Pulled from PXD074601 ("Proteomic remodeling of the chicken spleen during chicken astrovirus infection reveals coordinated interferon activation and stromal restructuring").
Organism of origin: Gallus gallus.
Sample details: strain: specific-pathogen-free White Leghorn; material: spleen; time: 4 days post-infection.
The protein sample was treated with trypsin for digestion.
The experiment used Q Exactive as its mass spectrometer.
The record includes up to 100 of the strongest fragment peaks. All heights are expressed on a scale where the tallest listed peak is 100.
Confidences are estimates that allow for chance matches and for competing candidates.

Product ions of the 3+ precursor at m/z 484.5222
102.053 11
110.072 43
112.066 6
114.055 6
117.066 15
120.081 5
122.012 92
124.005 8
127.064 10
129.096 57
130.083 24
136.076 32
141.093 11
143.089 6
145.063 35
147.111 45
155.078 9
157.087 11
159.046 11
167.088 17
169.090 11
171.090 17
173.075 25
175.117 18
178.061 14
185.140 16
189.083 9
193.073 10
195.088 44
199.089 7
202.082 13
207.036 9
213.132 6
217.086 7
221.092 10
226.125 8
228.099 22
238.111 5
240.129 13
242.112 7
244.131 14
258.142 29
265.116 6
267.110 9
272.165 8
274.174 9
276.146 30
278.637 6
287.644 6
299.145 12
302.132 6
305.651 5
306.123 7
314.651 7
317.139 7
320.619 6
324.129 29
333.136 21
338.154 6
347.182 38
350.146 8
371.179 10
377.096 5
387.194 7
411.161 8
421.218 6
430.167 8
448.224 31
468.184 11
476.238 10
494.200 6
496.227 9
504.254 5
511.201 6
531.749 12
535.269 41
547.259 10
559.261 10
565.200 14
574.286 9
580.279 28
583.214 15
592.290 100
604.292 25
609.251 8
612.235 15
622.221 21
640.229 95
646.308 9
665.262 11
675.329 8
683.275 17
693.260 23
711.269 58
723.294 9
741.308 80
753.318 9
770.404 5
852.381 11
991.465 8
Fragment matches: y6 592.290; b7 640.229; b8 711.269; y1 147.111; b2 195.088; H immonium 110.072; y5 535.269; b3 324.129; y2-H2O 258.142; b8-H2O 693.260; b7-H2O 622.221; a8 683.275; a7 612.235; b6 583.214; b6-H2O 565.200; b5 468.184; E immonium 102.053; y6-H2O 574.286; b4 411.161; b3-H2O 306.123; b7++ 320.619; y6-H2O++ 287.644; int. TAE 302.132
Suggested sequence: GHESGDGAC[+45.9877]GSTAEK
Probability correct: 99%
Alternatives: none close
Calculated monoisotopic mass: 1450.5453 Da | Explained intensity: 37% | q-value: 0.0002 | Observed mass: 1450.545 Da